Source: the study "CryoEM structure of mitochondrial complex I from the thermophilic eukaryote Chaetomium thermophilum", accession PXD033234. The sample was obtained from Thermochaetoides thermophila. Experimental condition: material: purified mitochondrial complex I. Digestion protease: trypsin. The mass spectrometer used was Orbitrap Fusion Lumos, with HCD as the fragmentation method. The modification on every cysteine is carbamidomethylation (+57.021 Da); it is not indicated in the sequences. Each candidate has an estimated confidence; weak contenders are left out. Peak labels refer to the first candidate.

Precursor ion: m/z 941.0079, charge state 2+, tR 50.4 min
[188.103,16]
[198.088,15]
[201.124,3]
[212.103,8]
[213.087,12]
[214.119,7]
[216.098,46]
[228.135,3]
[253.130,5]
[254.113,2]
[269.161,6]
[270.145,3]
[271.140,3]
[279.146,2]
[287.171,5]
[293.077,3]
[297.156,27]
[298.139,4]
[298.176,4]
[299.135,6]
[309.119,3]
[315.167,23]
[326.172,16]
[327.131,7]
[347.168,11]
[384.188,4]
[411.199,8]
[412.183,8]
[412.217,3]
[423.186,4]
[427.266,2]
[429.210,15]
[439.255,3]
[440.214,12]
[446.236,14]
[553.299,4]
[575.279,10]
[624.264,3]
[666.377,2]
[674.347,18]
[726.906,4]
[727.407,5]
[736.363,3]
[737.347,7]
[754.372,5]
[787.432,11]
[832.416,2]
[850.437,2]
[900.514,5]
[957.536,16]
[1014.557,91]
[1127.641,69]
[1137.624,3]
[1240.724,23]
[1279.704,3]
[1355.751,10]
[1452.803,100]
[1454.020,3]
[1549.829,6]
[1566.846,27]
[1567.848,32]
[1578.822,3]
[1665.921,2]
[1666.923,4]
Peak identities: a2 (188.103) | b2-H2O (198.088) | internal-TV (201.124) | internal-NP (212.103) | internal-PD (213.087) | internal-VN (214.119) | b2 (216.098) | internal-IGG (228.135) | a3 (287.171) | b3-H2O (297.156) | b3-NH3 (298.139) | b3 (315.167) | internal-PDI (326.172) | internal-NPD (327.131) | y3 (347.168) | b4-H2O (411.199) | b4-NH3 (412.183) | internal-TVNP (412.217) | b4 (429.210) | internal-PDII (439.255) | internal-NPDI (440.214) | y4 (446.236) | internal-PDIIGG (553.299) | y5 (575.279) | b6-NH3 (624.264) | y6 (674.347) | y14^2 (726.906) | y14^2 13C (727.407) | b7-H2O (736.363) | b7-NH3 (737.347) | b7 (754.372) | y7 (787.432) | b8-NH3 (850.437) | y8 (900.514) | y9 (957.536) | y10 (1014.557) | y11 (1127.641) | y12 (1240.724) | y13 (1355.751) | y14 (1452.803) | y15-NH3 (1549.829) | y15 (1566.846) | y15 13C (1567.848) | y16 (1665.921) | y16 13C (1666.923)
Call: NTVNPDIIGGLIVEVGDR, 99%
Elemental formula: C81H137N23O28
Precursor error: +0.5 ppm
Share of listed intensity explained: 92%
Protein: ATP synthase subunit 5, mitochondrial (CTHT_0005850, G0RY90)
Position in protein: 187-204
Protein's organism: Chaetomium thermophilum
Neutral mass: 1880.001 Da
Order not shown by the fragments: N1-T2, G16-R18